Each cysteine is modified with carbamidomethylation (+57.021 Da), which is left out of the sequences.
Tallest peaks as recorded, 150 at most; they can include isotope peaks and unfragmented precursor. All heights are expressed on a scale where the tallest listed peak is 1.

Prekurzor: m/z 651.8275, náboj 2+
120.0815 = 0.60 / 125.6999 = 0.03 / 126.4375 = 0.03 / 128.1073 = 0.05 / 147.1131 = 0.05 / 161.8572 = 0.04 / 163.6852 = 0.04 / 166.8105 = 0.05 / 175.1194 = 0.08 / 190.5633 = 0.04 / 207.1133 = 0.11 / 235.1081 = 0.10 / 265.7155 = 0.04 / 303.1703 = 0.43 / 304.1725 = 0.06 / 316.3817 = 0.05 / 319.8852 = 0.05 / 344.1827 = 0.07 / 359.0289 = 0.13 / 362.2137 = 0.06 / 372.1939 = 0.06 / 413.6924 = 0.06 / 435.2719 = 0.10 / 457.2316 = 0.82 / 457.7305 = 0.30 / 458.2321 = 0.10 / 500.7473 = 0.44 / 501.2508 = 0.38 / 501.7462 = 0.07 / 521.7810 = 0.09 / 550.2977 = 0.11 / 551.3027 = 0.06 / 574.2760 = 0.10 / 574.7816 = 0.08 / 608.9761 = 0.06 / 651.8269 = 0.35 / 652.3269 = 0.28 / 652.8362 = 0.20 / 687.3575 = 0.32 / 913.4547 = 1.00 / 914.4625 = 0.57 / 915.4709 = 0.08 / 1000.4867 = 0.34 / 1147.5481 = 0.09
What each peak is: 120.0815 imm(F); 128.1073 a1; 175.1194 y1; 207.1133 int FS-CO; 235.1081 int FS; 303.1703 b2; 304.1725 b2 M+1; 344.1827 y5++; 372.1939 b3-H2O; 435.2719 y3; 457.2316 y7++; 457.7305 y7++ M+1; 458.2321 y7++ M+2; 500.7473 y8++; 501.2508 y8++ M+1; 550.2977 y4; 551.3027 y4 M+1; 574.2760 y9++; 574.7816 y9++ M+1; 651.8269 precursor++; 652.3269 precursor++ M+1; 687.3575 y5; 913.4547 y7; 914.4625 y7 M+1; 915.4709 y7 M+2; 1000.4867 y8; 1147.5481 y9
Top candidate: [Acetyl]-IFSPEHDIFR [confident]
PTMs: acetylation on the N-terminus; Monoisotopic mass: 1301.6404 Da; Backbone bonds with an ion: 7 of 9; Protein's organism: Homo sapiens; Measured neutral mass: 1301.640 Da

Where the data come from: The sample derives from Homo sapiens. Proteins were digested with trypsin. Fragmentation by HCD.